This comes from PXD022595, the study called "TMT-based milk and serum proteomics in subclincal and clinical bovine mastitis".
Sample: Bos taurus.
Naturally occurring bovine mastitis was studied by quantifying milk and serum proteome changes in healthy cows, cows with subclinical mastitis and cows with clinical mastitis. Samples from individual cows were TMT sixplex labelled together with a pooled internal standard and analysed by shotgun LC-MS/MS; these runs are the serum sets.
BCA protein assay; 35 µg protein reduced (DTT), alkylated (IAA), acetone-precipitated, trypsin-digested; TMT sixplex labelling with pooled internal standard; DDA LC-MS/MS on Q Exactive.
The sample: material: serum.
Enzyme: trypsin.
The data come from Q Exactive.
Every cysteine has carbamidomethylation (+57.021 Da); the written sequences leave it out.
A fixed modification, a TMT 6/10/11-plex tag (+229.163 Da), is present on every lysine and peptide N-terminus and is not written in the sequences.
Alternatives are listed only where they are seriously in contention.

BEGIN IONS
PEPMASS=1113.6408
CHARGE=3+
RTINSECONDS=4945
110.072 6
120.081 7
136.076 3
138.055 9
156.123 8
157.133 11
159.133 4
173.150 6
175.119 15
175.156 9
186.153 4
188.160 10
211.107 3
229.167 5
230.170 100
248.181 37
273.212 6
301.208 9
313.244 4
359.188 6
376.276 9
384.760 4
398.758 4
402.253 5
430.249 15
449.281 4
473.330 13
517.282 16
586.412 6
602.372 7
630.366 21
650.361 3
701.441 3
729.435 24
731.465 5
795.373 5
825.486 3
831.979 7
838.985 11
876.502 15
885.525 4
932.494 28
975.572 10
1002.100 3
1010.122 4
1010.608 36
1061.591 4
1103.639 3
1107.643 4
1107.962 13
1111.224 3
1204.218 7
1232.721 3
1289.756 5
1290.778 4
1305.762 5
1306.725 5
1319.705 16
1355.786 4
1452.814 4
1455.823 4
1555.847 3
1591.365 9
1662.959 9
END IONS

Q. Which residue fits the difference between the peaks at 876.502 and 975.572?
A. The separation is 99.070, consistent with valine (V) at residue mass 99.068.

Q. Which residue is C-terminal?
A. Arginine [R].

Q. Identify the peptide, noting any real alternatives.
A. AESLVFVQTDKPIYKPGQTVQFR
Estimated probability: 0.99

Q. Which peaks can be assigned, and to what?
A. immonium F = 120.081, immonium Y = 136.076, y1 = 175.119, intact tag = 230.170, a1 = 273.212, b1 = 301.208, a2 = 402.253, b2 = 430.249, b3 = 517.282, a4 = 602.372, b4 = 630.366, y5 = 650.361, a5 = 701.441, b5 = 729.435, int. KPIY = 731.465, y12(2+) = 831.979, b11(2+) = 838.985, b6 = 876.502, y8 = 932.494, b7 = 975.572, y13-NH3(2+) = 1002.100, y13(2+) = 1010.608, b8 = 1103.639, precursor-H2O(3+) = 1107.643, precursor-NH3(3+) = 1107.962, b15(2+) = 1204.218, y9 = 1289.756, b10 = 1319.705, y10 = 1452.814, y12 = 1662.959

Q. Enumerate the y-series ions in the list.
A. y1, y5, y8, y9, y10, y12 and y13.

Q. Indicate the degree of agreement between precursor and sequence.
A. Expected m/z 1113.6408; deviation 0.0 ppm.